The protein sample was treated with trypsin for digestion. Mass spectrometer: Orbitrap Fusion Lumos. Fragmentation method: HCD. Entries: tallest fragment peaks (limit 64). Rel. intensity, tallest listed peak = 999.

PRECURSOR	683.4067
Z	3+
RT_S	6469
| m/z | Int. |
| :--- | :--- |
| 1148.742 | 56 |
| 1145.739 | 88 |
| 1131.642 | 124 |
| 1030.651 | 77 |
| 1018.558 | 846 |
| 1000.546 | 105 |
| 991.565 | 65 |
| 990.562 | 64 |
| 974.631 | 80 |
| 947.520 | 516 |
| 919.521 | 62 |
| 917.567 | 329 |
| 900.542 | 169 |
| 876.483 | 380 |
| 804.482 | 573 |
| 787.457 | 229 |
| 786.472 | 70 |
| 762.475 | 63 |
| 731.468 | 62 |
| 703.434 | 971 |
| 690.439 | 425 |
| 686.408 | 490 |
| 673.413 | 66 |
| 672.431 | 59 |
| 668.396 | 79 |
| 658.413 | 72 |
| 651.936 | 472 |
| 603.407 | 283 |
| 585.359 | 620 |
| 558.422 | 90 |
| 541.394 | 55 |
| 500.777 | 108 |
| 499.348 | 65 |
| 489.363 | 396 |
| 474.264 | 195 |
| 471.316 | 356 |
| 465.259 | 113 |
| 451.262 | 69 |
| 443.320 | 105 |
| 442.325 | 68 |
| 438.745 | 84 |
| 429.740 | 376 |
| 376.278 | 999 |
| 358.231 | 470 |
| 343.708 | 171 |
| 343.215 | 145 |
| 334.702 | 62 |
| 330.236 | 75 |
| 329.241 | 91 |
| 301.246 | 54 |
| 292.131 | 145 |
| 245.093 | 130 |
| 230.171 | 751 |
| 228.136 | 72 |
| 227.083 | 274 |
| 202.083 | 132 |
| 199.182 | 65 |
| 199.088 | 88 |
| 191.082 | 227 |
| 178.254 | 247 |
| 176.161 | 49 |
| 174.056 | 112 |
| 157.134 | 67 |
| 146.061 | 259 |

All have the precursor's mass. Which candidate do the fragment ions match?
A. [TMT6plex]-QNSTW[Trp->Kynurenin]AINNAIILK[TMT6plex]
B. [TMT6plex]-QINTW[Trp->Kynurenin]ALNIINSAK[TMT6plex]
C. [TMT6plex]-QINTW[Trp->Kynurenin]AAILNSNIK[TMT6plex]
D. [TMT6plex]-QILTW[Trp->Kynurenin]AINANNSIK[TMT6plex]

Answer: C
Matched fragment ions of the b and y series: 3 for A, 7 for B, 15 for C and 6 for D.

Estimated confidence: 0.90
Interpreted peaks:
m/z 202.08: int NS
m/z 228.14: int IN
m/z 230.17: tag ion
m/z 292.13: int TW[Trp->Kynurenin]
m/z 330.24: a1
m/z 358.23: b1
m/z 376.28: y1
m/z 443.32: a2
m/z 471.32: b2
m/z 489.36: y2
m/z 585.36: b3
m/z 603.41: y3
m/z 658.41: a4
m/z 668.40: b4-H2O
m/z 672.43: y4-H2O
m/z 673.41: y4-NH3
m/z 686.41: b4
m/z 690.44: y4
m/z 786.47: y5-H2O
m/z 787.46: y5-NH3
m/z 804.48: y5
m/z 876.48: b5
m/z 900.54: y6-NH3
m/z 917.57: y6
m/z 919.52: a6
m/z 947.52: b6
m/z 990.56: a7
m/z 991.57: a7 isotope
m/z 1000.55: b7-H2O
m/z 1018.56: b7
m/z 1030.65: y7
m/z 1131.64: b8